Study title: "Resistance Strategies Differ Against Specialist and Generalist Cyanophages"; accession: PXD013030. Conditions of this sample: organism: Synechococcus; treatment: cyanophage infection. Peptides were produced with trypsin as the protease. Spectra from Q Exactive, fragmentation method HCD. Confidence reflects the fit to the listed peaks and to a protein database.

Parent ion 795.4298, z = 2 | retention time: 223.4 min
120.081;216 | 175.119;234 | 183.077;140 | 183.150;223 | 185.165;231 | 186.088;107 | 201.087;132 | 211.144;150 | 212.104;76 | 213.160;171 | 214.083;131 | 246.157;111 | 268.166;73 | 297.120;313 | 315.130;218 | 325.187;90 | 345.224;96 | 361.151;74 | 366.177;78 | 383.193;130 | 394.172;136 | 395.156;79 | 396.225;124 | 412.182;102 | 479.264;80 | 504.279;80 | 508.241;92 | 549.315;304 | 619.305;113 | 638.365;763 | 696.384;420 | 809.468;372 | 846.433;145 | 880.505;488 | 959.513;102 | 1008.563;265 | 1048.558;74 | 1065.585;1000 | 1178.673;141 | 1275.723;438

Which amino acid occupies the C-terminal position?
Arginine, symbol R.

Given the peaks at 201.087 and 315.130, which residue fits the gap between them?
The gap equals 114.043 and corresponds to asparagine (N), which has a residue mass of 114.043.

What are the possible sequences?
EANPLGQALFGFVAR
Certainty: 99%

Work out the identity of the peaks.
y10 = 1065.59; y12^2 = 638.37; y8 = 880.51; y12 = 1275.72; y6 = 696.38; y7 = 809.47; b3-H2O = 297.12; y5 = 549.32; y9 = 1008.56; y1 = 175.12; int PL-CO = 183.15; b3 = 315.13; imm F = 120.08; int PL = 211.14; y11 = 1178.67; b2-H2O = 183.08; b4-H2O = 394.17; b2 = 201.09; int ANPL = 396.23; y2 = 246.16; int AN = 186.09; b4 = 412.18; y3 = 345.22; b5-NH3 = 508.24; int NPL = 325.19; b4-NH3 = 395.16; int NP = 212.10; y10-NH3 = 1048.56; int PLG = 268.17

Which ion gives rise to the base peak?
What appears at m/z 1065.585 is y10, namely the last 10 residues (GQALFGFVAR), charge 1+.

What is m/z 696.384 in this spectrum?
m/z 696.384 corresponds to y6, i.e. the last 6 residues (FGFVAR), charge 1+.

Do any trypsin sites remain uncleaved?
The peptide contains none.

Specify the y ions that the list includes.
y1, y2, y3, y5, y6, y7, y8, y9, y10, y11 and y12.